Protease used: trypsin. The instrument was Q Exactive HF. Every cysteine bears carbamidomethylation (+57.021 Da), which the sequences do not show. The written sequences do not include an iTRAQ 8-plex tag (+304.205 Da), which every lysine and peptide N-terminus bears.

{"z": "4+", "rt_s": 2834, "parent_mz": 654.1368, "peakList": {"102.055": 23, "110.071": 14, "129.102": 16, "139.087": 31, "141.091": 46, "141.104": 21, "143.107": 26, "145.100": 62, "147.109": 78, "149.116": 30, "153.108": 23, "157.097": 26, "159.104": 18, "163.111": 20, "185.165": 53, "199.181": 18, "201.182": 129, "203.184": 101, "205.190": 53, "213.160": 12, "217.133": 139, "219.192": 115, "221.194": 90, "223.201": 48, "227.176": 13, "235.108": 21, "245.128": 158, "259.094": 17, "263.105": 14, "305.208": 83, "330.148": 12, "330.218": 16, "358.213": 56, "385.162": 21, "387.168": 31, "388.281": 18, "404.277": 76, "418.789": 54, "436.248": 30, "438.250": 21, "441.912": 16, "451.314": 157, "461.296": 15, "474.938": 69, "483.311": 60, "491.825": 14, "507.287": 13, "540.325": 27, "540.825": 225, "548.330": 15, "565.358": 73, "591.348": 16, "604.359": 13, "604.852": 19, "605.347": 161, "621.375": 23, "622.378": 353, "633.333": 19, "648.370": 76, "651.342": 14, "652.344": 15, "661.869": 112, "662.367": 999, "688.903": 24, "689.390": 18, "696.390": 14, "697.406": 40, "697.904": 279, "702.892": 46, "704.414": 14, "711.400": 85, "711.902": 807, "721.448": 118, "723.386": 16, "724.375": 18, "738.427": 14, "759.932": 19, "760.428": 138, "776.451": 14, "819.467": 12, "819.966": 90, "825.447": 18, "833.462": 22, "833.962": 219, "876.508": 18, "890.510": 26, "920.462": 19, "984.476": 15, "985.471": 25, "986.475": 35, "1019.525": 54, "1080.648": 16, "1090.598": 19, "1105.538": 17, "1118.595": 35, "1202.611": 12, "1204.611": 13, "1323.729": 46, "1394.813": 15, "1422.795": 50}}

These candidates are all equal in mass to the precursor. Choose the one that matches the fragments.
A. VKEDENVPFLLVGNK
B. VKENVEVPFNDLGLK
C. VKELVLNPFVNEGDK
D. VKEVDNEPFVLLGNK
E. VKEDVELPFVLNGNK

The answer is VKEDENVPFLLVGNK, option A.

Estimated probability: 99%
Fragment assignments: E immonium (102.06) | int VG-CO (129.10) | int VG (157.10) | int LV-CO (185.17) | int LL-CO (199.18) | int LV (213.16) | int PF-CO (217.13) | int LL (227.18) | int PF (245.13) | intact tag (305.21) | int PFL (358.21) | b1 (404.28) | b2²⁺ (418.79) | y1 (451.31) | b3²⁺ (483.31) | b4²⁺ (540.83) | y2-NH3 (548.33) | y2 (565.36) | b5²⁺ (605.35) | y3 (622.38) | b6²⁺ (662.37) | b7-H2O²⁺ (702.89) | y4-NH3 (704.41) | b7²⁺ (711.90) | y4 (721.45) | b8²⁺ (760.43) | b9-NH3²⁺ (825.45) | b9²⁺ (833.96) | b10²⁺ (890.51) | b4 (1080.65) | b6 (1323.73) | b7 (1422.80)